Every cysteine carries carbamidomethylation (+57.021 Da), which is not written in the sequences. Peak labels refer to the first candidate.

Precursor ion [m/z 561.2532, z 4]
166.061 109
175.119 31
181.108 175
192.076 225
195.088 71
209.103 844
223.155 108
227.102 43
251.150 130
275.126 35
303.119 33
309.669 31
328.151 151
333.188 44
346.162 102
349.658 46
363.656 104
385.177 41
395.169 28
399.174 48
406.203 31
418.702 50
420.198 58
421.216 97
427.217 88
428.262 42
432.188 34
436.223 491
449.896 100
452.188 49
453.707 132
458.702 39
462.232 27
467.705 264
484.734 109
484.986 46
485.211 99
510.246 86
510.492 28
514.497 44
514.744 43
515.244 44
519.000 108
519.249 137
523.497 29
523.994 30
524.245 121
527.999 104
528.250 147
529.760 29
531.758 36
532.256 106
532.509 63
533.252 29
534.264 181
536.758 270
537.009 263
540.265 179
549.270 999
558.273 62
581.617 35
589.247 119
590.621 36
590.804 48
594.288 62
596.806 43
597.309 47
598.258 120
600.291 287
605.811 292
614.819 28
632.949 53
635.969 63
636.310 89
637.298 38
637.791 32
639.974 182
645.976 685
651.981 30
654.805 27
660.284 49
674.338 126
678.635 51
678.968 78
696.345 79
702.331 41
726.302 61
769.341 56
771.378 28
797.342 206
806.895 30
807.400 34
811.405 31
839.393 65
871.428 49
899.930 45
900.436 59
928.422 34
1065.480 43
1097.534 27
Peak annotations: [(175.119, "y1"), (181.108, "a2"), (195.088, "int. HG"), (209.103, "b2"), (223.155, "int. HL-28"), (227.102, "int. PE"), (251.150, "int. HL"), (275.126, "int. HH"), (309.669, "y5^2"), (328.151, "b3-18"), (333.188, "y3"), (346.162, "b3"), (385.177, "b4-18"), (395.169, "int. HGEA"), (399.174, "b8^2"), (436.223, "y8-98^2"), (458.702, "b9-18^2"), (462.232, "y4"), (467.705, "b9^2"), (485.211, "y8^2"), (515.244, "b10-18^2"), (524.245, "b10^2"), (536.758, "prec-98^4"), (537.009, "prec-98^4 iso1"), (549.270, "y10-98^2"), (598.258, "y10^2"), (605.811, "y11-98^2"), (632.949, "y17^3"), (637.298, "b12^2"), (637.791, "b12^2 iso1"), (654.805, "y11^2"), (660.284, "b7"), (674.338, "y12-98^2"), (678.635, "y18^3"), (678.968, "y18^3 iso1"), (769.341, "a8"), (771.378, "y14-98^2"), (797.342, "b8"), (806.895, "y15-98^2"), (807.400, "y15-98^2 iso1"), (899.930, "y17-98^2"), (900.436, "y17-98^2 iso1"), (1097.534, "y10-98")]
Possible sequences:
1) AHHGEAGHHLPEPS(ph)SRETGR (confidence 50%)
2) AHHGEAGHHLPEPSS(ph)RETGR (confidence 50%)
The site of the modification is ambiguous.
Source protein: Stanniocalcin-2 (STC2, O76061); Protein positions: 237-256

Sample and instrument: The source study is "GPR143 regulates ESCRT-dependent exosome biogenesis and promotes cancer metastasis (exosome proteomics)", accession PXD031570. Sampled organism(s): Homo sapiens. Conditions of this sample: strain: MCF7; material: exosomes. Acquired on Q Exactive.